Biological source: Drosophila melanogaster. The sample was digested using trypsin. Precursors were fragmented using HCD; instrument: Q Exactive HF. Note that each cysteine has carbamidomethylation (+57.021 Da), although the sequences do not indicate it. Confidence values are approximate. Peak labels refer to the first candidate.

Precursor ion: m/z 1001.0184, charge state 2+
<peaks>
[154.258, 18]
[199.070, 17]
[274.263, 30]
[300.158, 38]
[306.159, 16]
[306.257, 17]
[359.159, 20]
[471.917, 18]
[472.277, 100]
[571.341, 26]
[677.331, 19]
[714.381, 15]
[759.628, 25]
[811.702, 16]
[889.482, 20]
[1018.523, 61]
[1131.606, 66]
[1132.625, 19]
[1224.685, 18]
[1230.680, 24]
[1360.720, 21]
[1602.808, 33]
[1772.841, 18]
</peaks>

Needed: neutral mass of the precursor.
2000.022 Da, calculated as (m/z − 1.00728) × 2.

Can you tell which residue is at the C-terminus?
Arginine (R).

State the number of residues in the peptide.
A total of 17 residues.

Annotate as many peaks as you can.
{"y2": 306.159, "y5": 677.331, "y7": 889.482, "y8": 1018.523, "y9": 1131.606, "y10": 1230.680, "y13": 1602.808, "b3": 300.158}

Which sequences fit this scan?
ADLVDQEVLELVEIEMR - 99%

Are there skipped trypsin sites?
None were missed.

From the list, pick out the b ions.
b3.

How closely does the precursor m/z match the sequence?
The mass error is +4.3 ppm, as the calculated m/z is 1001.0141.

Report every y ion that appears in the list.
y2, y5, y7, y8, y9, y10 and y13.